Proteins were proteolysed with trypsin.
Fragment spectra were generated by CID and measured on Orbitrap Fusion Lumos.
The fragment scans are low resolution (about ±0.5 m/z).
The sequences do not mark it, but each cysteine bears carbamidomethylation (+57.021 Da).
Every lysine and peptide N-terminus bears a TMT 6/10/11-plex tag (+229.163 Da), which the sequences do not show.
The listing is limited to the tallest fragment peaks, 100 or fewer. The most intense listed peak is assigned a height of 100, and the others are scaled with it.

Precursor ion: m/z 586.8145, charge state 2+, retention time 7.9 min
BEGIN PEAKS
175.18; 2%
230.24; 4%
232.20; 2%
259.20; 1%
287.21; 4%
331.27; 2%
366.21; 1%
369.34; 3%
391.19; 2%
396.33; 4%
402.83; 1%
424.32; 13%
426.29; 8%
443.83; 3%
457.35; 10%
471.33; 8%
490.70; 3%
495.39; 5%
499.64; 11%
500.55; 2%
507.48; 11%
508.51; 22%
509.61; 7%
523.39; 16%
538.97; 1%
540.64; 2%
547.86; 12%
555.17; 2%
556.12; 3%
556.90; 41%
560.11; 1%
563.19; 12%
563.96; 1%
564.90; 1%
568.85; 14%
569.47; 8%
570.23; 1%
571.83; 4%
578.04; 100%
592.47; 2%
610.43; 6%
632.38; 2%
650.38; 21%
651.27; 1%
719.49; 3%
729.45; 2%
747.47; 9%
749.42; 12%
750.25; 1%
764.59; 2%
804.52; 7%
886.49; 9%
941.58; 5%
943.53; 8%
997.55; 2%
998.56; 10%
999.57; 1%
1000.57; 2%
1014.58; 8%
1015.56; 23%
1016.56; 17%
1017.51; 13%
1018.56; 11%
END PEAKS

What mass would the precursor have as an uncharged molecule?
Subtract 1.00728 from the m/z and multiply the result by 2: 1171.614 Da.

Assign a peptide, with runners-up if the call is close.
1. GHVSHGHGR [99%]

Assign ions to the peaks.
175.18 is y1 +R | 232.20 is y2 +G | 369.34 is y3 +H | 426.29 is y4 +G | 563.19 is y5 +H | 650.38 is y6 +S | 749.42 is y7 +V | 886.49 is y8 +H | 443.83 is y8²⁺ | 287.21 is b1 +G | 424.32 is b2 +H | 523.39 is b3 +V | 610.43 is b4 +S | 747.47 is b5 +H | 804.52 is b6 +G | 941.58 is b7 +H | 471.33 is b7²⁺ | 998.56 is b8 +G | 729.45 is b5-H2O | 396.33 is a2 | 495.39 is a3 | 719.49 is a5 | 578.04 is prec-H2O²⁺ | 651.27 is y6 13C | 750.25 is y7 13C | 999.57 is b8 13C

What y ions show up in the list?
y1, y2, y3, y4, y5, y6, y7 and y8.

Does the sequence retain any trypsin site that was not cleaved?
The peptide contains none.

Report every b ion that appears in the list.
b1, b2, b3, b4, b5, b6, b7 and b8.

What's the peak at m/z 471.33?
Ion: b7²⁺. m/z: 471.33. Corresponds to the first 7 residues (GHVSHGH), charge 2+.